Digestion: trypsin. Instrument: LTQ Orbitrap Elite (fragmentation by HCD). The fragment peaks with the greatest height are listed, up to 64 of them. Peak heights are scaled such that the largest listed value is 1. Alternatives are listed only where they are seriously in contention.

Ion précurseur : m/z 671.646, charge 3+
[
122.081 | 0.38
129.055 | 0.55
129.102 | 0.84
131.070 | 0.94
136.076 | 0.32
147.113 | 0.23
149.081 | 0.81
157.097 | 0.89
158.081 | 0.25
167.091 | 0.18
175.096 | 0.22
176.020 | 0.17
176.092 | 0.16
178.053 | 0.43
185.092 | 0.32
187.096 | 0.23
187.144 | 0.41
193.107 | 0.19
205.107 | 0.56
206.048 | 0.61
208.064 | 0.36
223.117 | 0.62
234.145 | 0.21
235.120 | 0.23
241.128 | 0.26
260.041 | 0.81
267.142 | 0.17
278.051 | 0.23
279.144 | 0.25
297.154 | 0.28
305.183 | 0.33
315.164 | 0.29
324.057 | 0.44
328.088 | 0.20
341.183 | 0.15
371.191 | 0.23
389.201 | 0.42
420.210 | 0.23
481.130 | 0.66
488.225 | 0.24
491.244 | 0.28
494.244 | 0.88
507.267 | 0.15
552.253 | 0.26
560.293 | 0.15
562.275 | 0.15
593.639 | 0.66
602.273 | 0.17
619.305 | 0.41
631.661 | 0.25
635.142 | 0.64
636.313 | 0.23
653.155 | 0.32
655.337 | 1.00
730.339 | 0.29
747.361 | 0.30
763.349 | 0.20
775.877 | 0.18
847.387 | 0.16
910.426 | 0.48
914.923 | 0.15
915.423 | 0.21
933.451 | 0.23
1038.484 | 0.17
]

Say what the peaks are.
147.11 -> y(1) +K; 234.15 -> y(2) +S; 305.18 -> y(3) +A; 420.21 -> y(4) +D; 491.24 -> y(5) +A; 619.31 -> y(6) +Q; 747.36 -> y(7) +Q; 910.43 -> y(8) +Y; 1038.48 -> y(9) +Q; 914.92 -> y(16)++; 185.09 -> b(2) +SP; 847.39 -> b(8); 488.23 -> b(9)++ +Q; 552.25 -> b(10)++ +Q; 129.10 -> y(1)-H2O; 602.27 -> y(6)-NH3; 730.34 -> y(7)-NH3; 157.10 -> a(2); 136.08 -> Imm-Y; 915.42 -> y(16)++ M+1

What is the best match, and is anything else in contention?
{"SPPHHSGFQQYQQADASK": "99%"}

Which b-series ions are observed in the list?
b2, b8, b9 and b10.